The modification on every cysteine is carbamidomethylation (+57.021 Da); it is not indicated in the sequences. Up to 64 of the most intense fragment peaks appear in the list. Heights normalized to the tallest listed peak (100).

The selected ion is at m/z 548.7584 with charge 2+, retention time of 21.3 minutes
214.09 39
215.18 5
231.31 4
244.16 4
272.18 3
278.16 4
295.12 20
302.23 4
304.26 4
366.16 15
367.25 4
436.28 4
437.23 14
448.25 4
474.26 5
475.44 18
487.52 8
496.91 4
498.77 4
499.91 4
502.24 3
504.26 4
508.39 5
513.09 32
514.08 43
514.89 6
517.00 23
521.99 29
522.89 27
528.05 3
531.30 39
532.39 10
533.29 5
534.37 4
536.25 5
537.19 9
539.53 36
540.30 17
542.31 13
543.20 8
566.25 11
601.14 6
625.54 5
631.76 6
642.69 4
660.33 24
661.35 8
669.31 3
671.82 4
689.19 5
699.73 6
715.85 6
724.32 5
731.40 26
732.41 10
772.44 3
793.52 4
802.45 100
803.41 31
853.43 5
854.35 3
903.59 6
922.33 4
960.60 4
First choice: FM[+15.9949]AAEGGIER, very strong
Molecular formula: C46H73N13O16S
Calculated monoisotopic mass: 1095.5019 Da
Bond coverage: 8 of 9
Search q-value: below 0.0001
Neutral mass: 1095.502 Da
Assignments:
ion	m/z
y8	802.45
y5	531.30
precursor-H2O²⁺	539.53
y8 iso1	803.41
y7	731.40
y6	660.33
b2	295.12
y9²⁺	475.44
b3	366.16
b4	437.23
b5	566.25
y5 iso1	532.39
y7 iso1	732.41
y6 iso1	661.35
y4	474.26
b8	793.52
b9	922.33
y2	304.26
b3 iso1	367.25

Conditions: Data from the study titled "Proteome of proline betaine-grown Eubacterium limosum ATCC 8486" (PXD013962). Taxon: Eubacterium limosum. Anaerobic cultures harvested at OD600 0.45; cryogrinding, RIPA and urea/thiourea lysis, TCA precipitation, trypsin digestion; 2D LC (high-pH C18, 8 fractions, then low-pH C18) on Orbitrap Fusion with CID/ETD ion-trap MS2. Sample conditions: strain: ATCC 8486; material: cells; medium: defined medium with 50 mM proline betaine; treatment: growth substrate proline betaine. The sample was digested using trypsin. Mass spectrometer: Orbitrap Fusion. Fragment m/z values are accurate only to about 0.5.